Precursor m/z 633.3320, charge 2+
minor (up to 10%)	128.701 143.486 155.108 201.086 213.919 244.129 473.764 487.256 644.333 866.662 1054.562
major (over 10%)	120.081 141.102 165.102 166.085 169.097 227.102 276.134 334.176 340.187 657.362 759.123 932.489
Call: FQPELFGLPAF
ID confidence: high, 90%
Modifications: none
Monoisotopic mass: 1264.6492 Da
Bonds covered: 3 of 10
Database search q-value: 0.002
Species: Trichoplusia ni
Observed mass: 1264.649 Da
Fragment ions: 120.08 is immonium F; 141.10 is internal-PA-CO; 166.09 is y1; 169.10 is internal-PA; 227.10 is internal-PE; 276.13 is b2; 334.18 is y3; 340.19 is internal-PEL; 487.26 is internal-PELF; 657.36 is internal-PELFGL; 932.49 is b8

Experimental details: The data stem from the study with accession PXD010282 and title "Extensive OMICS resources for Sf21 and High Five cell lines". Species in the dataset: Spodoptera frugiperda and Trichoplusia ni. Sample details: strain: High Five; material: cells; extract: tryptic peptides, high pH reversed-phase prefractionated; method: MaxQuant Andromeda peak list, HCD FTMS. The digest was prepared with trypsin. Fragment m/z values are singly charged equivalents where a charge could be assigned, and as recorded otherwise.